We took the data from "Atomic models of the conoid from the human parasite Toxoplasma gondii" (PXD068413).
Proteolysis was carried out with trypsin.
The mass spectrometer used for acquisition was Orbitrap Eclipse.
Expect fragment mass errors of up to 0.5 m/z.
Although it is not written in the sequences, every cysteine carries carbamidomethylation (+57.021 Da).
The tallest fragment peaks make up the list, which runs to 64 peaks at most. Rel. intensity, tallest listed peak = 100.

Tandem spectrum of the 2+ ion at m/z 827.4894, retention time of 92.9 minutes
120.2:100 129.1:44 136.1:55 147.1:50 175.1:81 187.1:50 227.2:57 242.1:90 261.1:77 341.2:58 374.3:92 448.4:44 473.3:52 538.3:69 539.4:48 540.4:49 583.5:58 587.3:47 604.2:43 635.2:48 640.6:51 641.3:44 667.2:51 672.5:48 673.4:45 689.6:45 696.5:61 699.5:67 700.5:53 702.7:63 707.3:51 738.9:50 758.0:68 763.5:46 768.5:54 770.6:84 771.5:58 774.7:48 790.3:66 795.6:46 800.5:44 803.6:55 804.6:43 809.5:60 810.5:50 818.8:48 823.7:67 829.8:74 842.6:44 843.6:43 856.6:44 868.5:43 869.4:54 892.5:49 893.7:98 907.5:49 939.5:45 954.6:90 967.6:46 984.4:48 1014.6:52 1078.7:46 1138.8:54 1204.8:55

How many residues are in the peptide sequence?
Its length is 15 residues.

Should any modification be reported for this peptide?
Nope.

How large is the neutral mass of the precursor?
That works out to 1652.964 Da: (m/z − 1.00728) × 2.

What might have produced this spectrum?
IIFVNILAAPQGIER
Certainty: very strong, 99%

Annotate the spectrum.
y1+ at 175.1, y6+ at 699.5, y7+ at 770.6, y9+ at 954.6, b2+ at 227.2, b3+ at 374.3, b4+ at 473.3, b5+ at 587.3, precursor-H2O++ at 818.8, F immonium at 120.2

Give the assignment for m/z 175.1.
m/z 175.1, ion y1+, the last residue (R), charge 1+.

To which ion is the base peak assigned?
The signal at m/z 120.2 corresponds to F immonium, namely the immonium ion of phenylalanine.

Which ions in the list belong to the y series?
y1, y6, y7 and y9.